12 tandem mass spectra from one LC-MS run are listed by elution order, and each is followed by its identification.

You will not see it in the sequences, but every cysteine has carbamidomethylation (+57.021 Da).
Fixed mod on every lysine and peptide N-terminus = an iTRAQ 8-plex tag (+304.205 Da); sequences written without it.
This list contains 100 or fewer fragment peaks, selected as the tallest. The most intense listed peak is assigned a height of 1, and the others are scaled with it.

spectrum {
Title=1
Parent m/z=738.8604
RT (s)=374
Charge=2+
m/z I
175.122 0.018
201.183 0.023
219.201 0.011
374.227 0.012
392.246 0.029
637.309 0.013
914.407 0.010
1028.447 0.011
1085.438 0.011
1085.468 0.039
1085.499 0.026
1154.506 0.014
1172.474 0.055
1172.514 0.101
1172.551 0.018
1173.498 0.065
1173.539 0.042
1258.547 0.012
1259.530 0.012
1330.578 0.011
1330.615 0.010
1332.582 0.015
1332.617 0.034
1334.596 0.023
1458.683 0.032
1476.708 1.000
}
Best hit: SGGGGGYGGGGFSR
Chance of being right: 90%
Next best: none close
Fragment assignments:
- y1 +R, 175.122
- y7, 637.309
- y10 +GGY, 914.407
- y12 +GG, 1028.447
- y13 +G, 1085.468
- b1 +S, 392.246
- precursor, 1476.708

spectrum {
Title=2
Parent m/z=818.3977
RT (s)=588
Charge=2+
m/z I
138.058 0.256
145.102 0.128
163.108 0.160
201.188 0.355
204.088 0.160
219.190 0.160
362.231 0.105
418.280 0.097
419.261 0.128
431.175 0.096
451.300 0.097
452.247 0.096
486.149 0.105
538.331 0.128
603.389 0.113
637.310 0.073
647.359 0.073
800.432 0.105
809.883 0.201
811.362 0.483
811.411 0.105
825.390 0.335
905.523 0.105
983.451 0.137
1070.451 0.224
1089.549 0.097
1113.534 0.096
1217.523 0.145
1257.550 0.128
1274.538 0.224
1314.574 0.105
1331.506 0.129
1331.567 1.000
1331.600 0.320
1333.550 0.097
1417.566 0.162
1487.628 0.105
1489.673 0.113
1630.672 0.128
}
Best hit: GGFSGDSSGGSGFGR
Chance of being right: 90%
Next best: none close
Fragment assignments:
- y7, 637.310
- y9 +SS, 811.362
- y12 +SGD, 1070.451
- y13 +F, 1217.523
- y14 +G, 1274.538
- b1 +G, 362.231
- b2 +G, 419.261
- b6, 825.390
- b12, 1257.550
- a3, 538.331
- precursor-NH3++, 809.883

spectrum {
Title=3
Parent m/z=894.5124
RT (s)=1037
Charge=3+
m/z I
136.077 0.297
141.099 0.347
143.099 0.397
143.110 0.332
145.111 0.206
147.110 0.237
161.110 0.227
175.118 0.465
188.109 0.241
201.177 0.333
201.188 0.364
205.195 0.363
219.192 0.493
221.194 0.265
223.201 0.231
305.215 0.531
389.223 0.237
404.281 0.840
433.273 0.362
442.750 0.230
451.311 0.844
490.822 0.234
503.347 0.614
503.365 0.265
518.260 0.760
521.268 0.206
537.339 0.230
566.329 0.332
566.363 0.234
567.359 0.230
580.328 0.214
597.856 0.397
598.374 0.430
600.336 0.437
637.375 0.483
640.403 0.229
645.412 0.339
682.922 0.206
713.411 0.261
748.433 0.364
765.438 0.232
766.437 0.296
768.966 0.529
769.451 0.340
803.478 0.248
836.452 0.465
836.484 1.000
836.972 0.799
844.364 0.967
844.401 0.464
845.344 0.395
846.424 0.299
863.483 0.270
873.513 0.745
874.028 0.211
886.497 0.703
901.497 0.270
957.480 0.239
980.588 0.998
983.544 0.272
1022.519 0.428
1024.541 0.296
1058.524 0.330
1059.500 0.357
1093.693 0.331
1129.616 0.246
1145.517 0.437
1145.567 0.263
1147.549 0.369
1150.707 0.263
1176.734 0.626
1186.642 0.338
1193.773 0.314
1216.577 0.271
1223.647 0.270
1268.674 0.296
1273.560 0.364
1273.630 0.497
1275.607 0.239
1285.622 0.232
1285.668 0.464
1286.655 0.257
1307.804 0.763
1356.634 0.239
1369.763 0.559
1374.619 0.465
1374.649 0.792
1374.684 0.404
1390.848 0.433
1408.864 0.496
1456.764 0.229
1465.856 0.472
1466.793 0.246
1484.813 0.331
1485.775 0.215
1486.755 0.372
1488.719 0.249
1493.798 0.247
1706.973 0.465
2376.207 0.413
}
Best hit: KQDITITGASTLPNDEVDR
Chance of being right: 99%
Next best: none close
Fragment assignments:
- y1 +R, 175.118
- y4 +EVD, 518.260
- y7 +PND, 844.364
- y8 +L, 957.480
- y9 +T, 1058.524
- y11 +AS, 1216.577
- y13 +TG, 1374.649
- b3 +KQD, 980.588
- b4 +I, 1093.693
- b6 +TI, 1307.804
- b7 +T, 1408.864
- b8 +G, 1465.856
- b9++ +A, 768.966
- y13-H2O, 1356.634
- b5-H2O, 1176.734
- b6-H2O++, 645.412
- b7-H2O, 1390.848
- b10-H2O++, 803.478
- b11-H2O, 1706.973
- tag ion, 305.215

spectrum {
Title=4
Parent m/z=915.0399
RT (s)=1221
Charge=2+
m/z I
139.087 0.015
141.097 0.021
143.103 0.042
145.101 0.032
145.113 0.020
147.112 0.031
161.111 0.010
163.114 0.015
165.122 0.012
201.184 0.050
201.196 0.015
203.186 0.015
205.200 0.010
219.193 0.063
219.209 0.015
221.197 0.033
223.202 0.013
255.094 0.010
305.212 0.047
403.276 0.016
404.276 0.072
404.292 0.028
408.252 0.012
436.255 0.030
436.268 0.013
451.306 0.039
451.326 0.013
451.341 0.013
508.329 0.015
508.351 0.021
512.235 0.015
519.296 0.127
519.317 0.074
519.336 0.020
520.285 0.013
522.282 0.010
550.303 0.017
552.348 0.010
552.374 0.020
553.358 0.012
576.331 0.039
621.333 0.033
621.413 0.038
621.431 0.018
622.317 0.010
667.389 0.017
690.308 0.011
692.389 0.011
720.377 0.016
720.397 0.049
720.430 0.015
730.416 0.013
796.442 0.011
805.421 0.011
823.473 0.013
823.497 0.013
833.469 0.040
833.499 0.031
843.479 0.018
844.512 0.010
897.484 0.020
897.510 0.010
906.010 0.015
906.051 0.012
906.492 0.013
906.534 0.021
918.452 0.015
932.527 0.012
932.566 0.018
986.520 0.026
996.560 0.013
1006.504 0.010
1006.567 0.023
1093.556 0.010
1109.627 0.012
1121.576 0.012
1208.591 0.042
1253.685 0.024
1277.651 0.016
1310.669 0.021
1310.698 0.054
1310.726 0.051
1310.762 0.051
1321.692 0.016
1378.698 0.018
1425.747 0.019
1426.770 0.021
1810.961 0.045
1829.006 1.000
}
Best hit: MNAVLVTEDTK
Chance of being right: 90%
Next best: none close
Fragment assignments:
- y1 +K, 451.326
- y2 +T, 552.374
- y3 +D, 667.389
- y4 +E, 796.442
- y5 +T, 897.484
- y6 +V, 996.560
- y7 +L, 1109.627
- b1 +M, 436.255
- b2 +N, 550.303
- b3 +A, 621.333
- b4 +V, 720.397
- b5 +L, 833.499
- b6 +V, 932.566
- b9 +TED, 1277.651
- b10 +T, 1378.698
- a1, 408.252
- precursor-H2O++, 906.010
- precursor-NH3++, 906.492
- tag ion, 305.212

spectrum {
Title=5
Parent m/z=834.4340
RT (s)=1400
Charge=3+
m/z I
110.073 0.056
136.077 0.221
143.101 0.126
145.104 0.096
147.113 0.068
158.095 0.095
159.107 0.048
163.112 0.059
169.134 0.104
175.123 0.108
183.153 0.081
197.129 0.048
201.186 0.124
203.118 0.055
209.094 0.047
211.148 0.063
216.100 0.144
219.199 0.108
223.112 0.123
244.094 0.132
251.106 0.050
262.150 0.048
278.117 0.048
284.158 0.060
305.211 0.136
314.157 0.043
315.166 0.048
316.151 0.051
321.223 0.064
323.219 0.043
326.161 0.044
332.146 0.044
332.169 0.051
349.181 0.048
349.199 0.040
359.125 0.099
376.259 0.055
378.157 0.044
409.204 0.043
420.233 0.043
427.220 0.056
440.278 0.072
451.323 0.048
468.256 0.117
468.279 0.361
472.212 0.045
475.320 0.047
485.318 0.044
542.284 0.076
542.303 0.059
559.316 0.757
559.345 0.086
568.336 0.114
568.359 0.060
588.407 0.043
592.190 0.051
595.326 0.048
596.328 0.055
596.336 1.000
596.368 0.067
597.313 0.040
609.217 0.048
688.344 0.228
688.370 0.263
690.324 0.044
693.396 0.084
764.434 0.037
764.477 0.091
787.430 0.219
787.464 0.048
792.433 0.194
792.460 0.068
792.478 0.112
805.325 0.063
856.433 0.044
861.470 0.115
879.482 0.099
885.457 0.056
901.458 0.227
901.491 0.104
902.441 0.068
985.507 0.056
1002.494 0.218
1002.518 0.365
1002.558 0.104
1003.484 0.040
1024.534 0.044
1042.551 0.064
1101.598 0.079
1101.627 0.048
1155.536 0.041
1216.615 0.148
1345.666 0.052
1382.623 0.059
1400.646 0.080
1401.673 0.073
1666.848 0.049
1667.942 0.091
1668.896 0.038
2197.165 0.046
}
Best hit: YQPVSYNEDVTNVEPLSSR
Chance of being right: 99%
Next best: none close
Fragment assignments:
- y2 +SR, 262.150
- y3 +S, 349.181
- y5 +PL, 559.316
- y6 +E, 688.370
- y7 +V, 787.430
- y8 +N, 901.458
- y9 +T, 1002.518
- y10 +V, 1101.598
- y11 +D, 1216.615
- y12 +E, 1345.666
- b1 +Y, 468.279
- b2 +Q, 596.336
- b3 +P, 693.396
- b4 +V, 792.460
- b5 +S, 879.482
- b6 +Y, 1042.551
- b9 +NED, 1400.646
- y1-NH3, 158.095
- y5-NH3, 542.284
- y9-NH3, 985.507
- b5-H2O, 861.470
- b6-H2O, 1024.534
- a1, 440.278
- a2, 568.336
- int PV-CO, 169.134
- int PV, 197.129
- int NE, 244.094
- int PVS, 284.158
- int VTN, 315.166
- int DVT, 316.151
- int EPLS, 427.220
- imm. Y, 136.077
- tag ion, 305.211

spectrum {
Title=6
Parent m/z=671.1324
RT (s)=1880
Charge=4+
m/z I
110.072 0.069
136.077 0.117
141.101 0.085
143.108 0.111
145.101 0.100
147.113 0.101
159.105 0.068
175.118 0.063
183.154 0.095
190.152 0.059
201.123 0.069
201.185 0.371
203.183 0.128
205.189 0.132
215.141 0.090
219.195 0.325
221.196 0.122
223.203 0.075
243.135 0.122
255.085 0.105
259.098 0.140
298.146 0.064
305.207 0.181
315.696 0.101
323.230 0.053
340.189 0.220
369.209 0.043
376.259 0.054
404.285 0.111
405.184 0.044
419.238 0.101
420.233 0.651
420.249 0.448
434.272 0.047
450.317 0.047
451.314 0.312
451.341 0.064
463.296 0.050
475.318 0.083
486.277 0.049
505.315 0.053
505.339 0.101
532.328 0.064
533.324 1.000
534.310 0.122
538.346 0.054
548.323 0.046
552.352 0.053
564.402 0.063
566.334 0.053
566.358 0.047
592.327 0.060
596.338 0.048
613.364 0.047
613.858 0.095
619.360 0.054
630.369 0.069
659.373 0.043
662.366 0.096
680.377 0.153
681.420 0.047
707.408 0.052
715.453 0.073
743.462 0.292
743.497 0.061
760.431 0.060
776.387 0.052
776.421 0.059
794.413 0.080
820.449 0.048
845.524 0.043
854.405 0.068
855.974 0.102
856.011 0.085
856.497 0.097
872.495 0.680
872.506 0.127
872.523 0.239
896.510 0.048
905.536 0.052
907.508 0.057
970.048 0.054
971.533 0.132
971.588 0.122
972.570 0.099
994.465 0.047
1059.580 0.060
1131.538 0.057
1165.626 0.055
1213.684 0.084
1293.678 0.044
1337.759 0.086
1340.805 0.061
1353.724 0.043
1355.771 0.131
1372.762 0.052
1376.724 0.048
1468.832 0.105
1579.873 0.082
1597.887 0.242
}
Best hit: DIPIEVLELENKNDK
Chance of being right: 99%
Next best: none close
Fragment assignments:
- y1 +K, 451.314
- y2 +D, 566.334
- y3 +N, 680.377
- y5++ +NK, 613.858
- y6 +E, 1355.771
- y7 +L, 1468.832
- y8 +E, 1597.887
- y9++ +L, 856.011
- y10++ +V, 905.536
- y11++ +E, 970.048
- b1 +D, 420.233
- b2 +I, 533.324
- b3 +P, 630.369
- b4 +I, 743.462
- b5 +E, 872.506
- b6 +V, 971.588
- b8 +LE, 1213.684
- y2-H2O, 548.323
- y3-H2O, 662.366
- y6-H2O, 1337.759
- y8-H2O, 1579.873
- y10-H2O++, 896.510
- a2, 505.339
- tag ion, 305.207

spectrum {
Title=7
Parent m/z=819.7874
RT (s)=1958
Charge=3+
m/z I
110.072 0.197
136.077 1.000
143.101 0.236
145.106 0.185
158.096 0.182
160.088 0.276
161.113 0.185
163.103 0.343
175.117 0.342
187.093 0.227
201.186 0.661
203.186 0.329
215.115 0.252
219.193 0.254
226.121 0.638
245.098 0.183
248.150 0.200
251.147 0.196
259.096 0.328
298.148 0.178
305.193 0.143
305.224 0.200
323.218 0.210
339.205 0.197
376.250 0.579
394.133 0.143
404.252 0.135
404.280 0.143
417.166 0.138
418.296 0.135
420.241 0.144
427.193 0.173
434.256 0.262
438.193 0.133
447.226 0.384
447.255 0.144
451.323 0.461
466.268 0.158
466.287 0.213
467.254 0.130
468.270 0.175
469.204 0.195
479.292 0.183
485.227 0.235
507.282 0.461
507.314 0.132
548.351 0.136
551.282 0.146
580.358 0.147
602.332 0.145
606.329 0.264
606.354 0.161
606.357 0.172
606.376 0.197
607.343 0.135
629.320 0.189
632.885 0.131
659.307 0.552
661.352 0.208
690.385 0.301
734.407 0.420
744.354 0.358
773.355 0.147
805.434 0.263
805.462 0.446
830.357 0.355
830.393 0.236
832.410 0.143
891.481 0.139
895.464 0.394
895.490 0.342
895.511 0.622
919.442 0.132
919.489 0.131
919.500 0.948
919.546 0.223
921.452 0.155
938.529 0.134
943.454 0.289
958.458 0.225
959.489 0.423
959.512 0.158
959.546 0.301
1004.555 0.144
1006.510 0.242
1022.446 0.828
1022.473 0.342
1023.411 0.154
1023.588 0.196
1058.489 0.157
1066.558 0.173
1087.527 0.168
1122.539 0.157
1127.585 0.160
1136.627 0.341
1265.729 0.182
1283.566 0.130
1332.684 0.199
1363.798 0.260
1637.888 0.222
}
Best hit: AMVQANPQILQPM[Oxidation]LQELGR
Chance of being right: 99%
Next best: none close
Fragment assignments:
- y1 +R, 175.117
- y5, 602.332
- y8 +PM[Oxidation]L, 959.489
- b1 +A, 376.250
- b2 +M, 507.282
- b3 +V, 606.357
- b4 +Q, 734.407
- b5 +A, 805.462
- b6 +N, 919.500
- y2-NH3, 215.115
- b8-NH3, 1127.585
- a2, 479.292

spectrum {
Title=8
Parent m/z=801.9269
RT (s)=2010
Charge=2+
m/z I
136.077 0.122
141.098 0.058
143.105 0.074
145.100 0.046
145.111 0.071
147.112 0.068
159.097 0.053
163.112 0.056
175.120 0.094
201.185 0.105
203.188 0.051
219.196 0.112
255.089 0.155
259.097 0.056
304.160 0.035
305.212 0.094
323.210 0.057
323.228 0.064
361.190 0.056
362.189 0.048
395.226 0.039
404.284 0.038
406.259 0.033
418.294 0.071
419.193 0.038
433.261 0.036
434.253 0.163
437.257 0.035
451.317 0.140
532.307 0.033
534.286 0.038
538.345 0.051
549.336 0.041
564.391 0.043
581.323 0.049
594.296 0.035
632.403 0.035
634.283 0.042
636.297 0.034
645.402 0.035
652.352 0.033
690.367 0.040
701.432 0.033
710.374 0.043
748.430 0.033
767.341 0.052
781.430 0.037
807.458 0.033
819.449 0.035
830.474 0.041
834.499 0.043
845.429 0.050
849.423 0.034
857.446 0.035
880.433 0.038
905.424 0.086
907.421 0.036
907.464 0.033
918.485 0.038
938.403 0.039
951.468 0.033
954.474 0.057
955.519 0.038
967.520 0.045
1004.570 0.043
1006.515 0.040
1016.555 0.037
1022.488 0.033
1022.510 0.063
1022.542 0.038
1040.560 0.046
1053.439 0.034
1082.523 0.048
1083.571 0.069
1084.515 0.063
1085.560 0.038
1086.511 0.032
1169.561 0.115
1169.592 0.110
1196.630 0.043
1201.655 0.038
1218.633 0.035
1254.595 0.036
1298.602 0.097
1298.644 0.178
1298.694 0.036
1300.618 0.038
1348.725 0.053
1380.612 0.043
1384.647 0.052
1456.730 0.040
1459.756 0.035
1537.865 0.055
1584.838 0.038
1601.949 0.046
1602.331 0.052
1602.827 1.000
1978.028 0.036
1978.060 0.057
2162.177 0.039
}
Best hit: EFAAIMATGTMR
Chance of being right: 90%
Next best: none close
Fragment assignments:
- y1 +R, 175.120
- y7, 767.341
- y8 +I, 880.433
- y9 +A, 951.468
- y10 +A, 1022.510
- y11 +F, 1169.592
- b1 +E, 434.253
- b2 +F, 581.323
- b3 +A, 652.352
- b6 +AIM, 967.520
- b9 +ATG, 1196.630
- a1, 406.259
- precursor, 1602.827
- tag ion, 305.212

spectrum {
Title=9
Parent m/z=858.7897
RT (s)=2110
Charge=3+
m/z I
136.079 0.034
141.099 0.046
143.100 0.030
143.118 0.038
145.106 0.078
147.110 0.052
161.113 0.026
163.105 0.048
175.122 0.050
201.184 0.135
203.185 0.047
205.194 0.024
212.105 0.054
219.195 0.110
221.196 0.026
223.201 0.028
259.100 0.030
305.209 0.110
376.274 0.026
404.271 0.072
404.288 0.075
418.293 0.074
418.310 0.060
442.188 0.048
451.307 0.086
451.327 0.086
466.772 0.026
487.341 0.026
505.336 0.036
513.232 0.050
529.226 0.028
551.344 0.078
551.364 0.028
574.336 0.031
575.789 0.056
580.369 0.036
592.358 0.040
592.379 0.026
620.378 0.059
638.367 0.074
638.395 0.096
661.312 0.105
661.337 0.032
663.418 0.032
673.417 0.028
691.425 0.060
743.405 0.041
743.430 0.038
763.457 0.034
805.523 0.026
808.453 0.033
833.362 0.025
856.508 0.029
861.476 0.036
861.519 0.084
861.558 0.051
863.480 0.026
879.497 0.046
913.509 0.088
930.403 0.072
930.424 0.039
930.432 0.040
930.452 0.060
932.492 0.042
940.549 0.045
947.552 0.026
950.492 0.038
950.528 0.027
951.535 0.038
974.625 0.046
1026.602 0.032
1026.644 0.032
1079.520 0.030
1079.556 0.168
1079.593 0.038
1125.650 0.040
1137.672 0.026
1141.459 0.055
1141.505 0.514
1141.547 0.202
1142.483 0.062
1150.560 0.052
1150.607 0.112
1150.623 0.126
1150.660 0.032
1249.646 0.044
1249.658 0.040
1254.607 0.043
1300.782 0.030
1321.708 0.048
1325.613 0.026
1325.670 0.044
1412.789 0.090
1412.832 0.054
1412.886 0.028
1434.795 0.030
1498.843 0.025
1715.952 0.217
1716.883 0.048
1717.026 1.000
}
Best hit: VFSPGSAEAVALPNPGDYHWR
Chance of being right: 99%
Next best: none close
Fragment assignments:
- y1 +R, 175.122
- y4 +YHW, 661.312
- y6 +GD, 833.362
- y7 +P, 930.424
- y9 +PN, 1141.505
- y10 +L, 1254.607
- y11 +A, 1325.613
- b1 +V, 404.288
- b2 +F, 551.344
- b6, 879.497
- b7 +A, 950.528
- b8 +E, 1079.556
- b9 +A, 1150.607
- b10 +V, 1249.658
- b3-H2O, 620.378
- b6-H2O, 861.476
- int PGSAE, 442.188
- int PGSAEA, 513.232
- tag ion, 305.209
Likely interfering peptide: LSSVLGIYEK (2+, m/z 859.02): b3 592.358, b4 691.425, y4 856.508, b8 1137.672

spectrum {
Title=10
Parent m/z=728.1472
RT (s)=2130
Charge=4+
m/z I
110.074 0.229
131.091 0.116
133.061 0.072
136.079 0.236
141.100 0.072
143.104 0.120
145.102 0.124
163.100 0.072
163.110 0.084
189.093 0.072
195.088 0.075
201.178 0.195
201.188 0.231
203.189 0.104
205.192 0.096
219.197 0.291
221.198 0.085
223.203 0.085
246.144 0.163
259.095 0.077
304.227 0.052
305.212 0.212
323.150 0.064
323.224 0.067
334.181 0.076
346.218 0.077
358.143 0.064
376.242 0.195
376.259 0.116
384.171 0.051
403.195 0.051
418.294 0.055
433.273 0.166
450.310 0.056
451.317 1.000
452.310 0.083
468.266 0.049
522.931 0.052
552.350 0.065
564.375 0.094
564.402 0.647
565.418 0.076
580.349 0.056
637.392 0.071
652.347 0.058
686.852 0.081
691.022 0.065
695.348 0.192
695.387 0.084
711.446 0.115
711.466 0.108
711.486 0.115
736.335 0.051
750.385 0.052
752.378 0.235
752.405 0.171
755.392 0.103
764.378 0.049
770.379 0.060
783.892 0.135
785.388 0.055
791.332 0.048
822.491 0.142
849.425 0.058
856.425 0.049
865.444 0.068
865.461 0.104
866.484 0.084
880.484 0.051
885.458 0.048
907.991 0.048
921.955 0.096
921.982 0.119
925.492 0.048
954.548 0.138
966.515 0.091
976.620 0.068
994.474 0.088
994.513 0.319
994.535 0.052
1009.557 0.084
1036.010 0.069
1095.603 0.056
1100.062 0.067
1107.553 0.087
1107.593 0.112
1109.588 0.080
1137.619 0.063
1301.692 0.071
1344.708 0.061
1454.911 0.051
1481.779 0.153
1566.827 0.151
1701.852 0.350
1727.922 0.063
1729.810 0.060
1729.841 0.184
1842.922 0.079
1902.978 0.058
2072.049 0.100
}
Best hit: AGFDGIEIHGAHGYLIDQFLK
Chance of being right: 99%
Next best: none close
Fragment assignments:
- y1 +K, 451.317
- y2 +L, 564.402
- y3 +F, 711.466
- y5 +DQ, 954.548
- b2 +AG, 433.273
- b3 +F, 580.349
- b5 +DG, 752.378
- b6 +I, 865.461
- b7 +E, 994.513
- b8 +I, 1107.593
- b10 +HG, 1301.692
- b11++ +A, 686.852
- b12++ +H, 755.392
- b13 +G, 1566.827
- b13++, 783.892
- b13+++, 522.931
- b14 +Y, 1729.841
- b14++, 865.444
- b15 +L, 1842.922
- b15++, 921.982
- b17++ +ID, 1036.010
- b17+++, 691.022
- b18++ +Q, 1100.062
- y4-NH3, 822.491
- b14-H2O++, 856.425
- a3, 552.350
- a7, 966.515
- a14, 1701.852
- int HG, 195.088
- imm. H, 110.074
- imm. Y, 136.079
- tag ion, 305.212

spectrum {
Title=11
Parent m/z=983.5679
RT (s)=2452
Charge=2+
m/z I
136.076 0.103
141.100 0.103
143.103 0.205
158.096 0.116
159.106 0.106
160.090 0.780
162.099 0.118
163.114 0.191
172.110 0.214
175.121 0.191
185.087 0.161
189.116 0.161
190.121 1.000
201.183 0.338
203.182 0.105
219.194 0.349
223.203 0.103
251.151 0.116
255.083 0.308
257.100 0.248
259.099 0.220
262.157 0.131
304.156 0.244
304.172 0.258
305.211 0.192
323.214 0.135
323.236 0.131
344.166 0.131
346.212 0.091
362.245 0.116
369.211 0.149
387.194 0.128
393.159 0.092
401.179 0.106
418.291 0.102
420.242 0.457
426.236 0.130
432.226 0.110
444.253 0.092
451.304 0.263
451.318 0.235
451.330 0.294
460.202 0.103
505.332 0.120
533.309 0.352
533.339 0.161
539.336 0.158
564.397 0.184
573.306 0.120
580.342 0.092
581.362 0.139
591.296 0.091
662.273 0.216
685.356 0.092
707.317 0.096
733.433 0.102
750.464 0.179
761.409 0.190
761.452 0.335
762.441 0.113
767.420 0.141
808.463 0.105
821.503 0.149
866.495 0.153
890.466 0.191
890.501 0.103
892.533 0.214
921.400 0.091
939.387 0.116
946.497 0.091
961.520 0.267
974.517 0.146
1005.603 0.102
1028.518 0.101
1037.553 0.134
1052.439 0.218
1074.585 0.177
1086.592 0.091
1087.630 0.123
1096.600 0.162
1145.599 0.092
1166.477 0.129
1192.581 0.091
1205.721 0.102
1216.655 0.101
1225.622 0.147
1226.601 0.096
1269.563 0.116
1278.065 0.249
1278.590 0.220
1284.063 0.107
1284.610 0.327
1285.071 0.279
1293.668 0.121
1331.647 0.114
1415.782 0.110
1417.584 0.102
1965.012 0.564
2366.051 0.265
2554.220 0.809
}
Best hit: DILDEAIAAGELK
Chance of being right: 90%
Next best: none close
Fragment assignments:
- y1 +K, 451.318
- y2 +L, 564.397
- y4 +GE, 750.464
- y5 +A, 821.503
- y6 +A, 892.533
- y9 +EAI, 1205.721
- b1 +D, 420.242
- b5, 890.466
- b6 +A, 961.520
- b7 +I, 1074.585
- b9 +AA, 1216.655
- y4-NH3, 733.433
- y11-H2O, 1415.782
- a2, 505.332
- tag ion, 305.211

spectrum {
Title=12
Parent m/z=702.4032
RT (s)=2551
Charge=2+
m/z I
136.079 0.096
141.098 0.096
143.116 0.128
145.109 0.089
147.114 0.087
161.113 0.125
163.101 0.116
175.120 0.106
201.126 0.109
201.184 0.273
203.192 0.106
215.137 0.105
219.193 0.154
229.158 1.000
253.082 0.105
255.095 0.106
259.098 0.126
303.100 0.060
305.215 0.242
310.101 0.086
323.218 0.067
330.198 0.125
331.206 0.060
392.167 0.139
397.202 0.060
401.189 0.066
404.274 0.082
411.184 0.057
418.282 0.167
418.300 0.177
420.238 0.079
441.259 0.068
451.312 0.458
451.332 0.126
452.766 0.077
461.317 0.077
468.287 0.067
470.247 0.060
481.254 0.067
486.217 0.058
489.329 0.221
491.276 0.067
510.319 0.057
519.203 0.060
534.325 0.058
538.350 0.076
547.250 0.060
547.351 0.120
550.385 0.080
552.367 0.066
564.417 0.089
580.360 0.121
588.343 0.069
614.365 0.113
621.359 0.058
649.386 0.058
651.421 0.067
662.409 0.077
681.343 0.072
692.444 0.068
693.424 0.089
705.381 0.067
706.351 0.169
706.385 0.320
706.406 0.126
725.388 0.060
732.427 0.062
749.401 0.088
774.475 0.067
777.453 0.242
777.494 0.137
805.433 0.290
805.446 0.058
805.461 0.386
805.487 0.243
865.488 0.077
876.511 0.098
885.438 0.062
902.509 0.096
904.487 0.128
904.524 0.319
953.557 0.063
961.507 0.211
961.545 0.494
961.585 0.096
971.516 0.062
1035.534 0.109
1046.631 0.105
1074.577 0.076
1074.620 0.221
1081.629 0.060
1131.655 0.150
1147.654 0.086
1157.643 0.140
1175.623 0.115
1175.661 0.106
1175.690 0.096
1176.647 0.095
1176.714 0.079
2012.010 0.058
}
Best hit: LACGVVGLTPL
Chance of being right: 99%
Next best: none close
Fragment assignments:
- y2 +PL, 229.158
- y3 +T, 330.198
- b1 +L, 418.300
- b2 +A, 489.329
- b4 +CG, 706.385
- b5 +V, 805.461
- b6 +V, 904.524
- b7 +G, 961.545
- b8 +L, 1074.620
- b9 +T, 1175.690
- b9-H2O, 1157.643
- a3, 621.359
- a8, 1046.631
- tag ion, 305.215

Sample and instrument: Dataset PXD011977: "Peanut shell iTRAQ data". The sample material stems from Arachis hypogaea. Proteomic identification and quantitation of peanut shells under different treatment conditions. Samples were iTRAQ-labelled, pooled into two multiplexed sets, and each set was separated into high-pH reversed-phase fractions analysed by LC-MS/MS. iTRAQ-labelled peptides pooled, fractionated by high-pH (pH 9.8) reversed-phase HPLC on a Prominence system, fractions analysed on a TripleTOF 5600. Conditions of this sample: run type: fraction series; material: shell; extract: high-pH reversed-phase peptide fraction; itraq channels: mixed treatment conditions. Digest: trypsin. Mass spectrometer: TripleTOF 5600.